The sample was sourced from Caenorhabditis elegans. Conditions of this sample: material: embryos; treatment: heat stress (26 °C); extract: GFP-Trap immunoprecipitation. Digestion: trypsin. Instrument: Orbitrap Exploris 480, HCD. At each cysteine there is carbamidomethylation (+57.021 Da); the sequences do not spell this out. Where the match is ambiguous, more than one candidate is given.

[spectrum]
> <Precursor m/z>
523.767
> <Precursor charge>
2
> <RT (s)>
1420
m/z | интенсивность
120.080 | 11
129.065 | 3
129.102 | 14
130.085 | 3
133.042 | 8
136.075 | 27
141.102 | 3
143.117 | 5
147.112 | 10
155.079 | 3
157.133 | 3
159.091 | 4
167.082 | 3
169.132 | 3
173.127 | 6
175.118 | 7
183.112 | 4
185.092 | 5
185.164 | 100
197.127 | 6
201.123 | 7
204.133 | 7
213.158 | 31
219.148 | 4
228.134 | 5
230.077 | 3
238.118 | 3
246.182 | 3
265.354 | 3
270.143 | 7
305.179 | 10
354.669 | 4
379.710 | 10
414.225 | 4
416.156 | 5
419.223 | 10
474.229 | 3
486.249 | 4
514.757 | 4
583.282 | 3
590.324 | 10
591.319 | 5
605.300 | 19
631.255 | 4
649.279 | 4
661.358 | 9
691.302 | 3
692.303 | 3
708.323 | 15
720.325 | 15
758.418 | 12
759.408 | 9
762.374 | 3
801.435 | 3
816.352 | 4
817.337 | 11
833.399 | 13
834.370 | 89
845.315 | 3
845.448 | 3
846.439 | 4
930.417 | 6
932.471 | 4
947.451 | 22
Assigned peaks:
147.112: y1+
204.133: y2+
305.179: y3+
419.223: y4+
605.300: y5+
720.325: y6+
834.370: y7+
947.451: y8+
474.229: y8++
213.158: b2+
129.102: y1-H2O+
130.085: y1-NH3+
816.352: y7-H2O+
817.337: y7-NH3+
185.164: a2+
514.757: parent-H2O++
228.134: internal-LN
230.077: internal-ND
416.156: internal-NDW
159.091: imm. W
Plausible peptides:
  VLNDWNTGK, probability 99%
Mods: none
Formula: C46H71N13O15
Monoisotopic mass: 1045.5193 Da
Share of listed intensity explained: 59%
Bonds covered: 8 of 8
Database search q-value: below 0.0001
From protein: Guanine nucleotide-binding protein-like 3 homolog (nst-1, Q21086)
Protein positions: 398-406
Measured neutral mass: 1045.519 Da
Order not shown by the fragments: none